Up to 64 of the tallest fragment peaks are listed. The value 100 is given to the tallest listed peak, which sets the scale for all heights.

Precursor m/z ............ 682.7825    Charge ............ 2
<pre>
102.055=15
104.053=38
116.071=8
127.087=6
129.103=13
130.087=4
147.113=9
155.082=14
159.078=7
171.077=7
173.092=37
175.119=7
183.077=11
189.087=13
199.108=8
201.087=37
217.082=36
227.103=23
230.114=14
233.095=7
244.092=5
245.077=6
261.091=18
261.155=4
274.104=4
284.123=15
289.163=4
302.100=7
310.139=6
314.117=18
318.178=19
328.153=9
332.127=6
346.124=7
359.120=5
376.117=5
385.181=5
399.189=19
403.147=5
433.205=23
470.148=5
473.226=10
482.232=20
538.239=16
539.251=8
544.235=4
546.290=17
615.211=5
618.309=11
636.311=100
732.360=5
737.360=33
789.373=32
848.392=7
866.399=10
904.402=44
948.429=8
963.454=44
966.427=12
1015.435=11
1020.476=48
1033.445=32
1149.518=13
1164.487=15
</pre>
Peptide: EAMEDGE[+57.0215]IDGNK (confidence 85%) / other (confidence 15%)
PTMs: carbamidomethylation on E7
Molecular formula: C53H85N15O25S
Error: -4.2 ppm
Matched intensity: 41%
Bond coverage: 10 of 11
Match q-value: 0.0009
Precursor neutral mass: 1363.550 Da
Order not fixed by the main ion series: E1-A2
Marked peaks:
102.055 → a1
104.053 → Imm-M
129.103 → y1-H2O
130.087 → y1-NH3
147.113 → y1
173.092 → a2
183.077 → b2-H2O
201.087 → b2
261.155 → y2
302.100 → internal EDG
314.117 → b3-H2O
318.178 → y3
332.127 → b3
359.120 → internal DGE[+57.0215]
376.117 → internal MED
433.205 → y4
546.290 → y5
615.211 → b6-H2O
732.360 → y6
789.373 → y7
904.402 → y8
1015.435 → y9-H2O
1033.445 → y9
1164.487 → y10

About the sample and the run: Protein digestion was performed with trypsin. The instrument in this experiment was Q Exactive; ions were fragmented by HCD.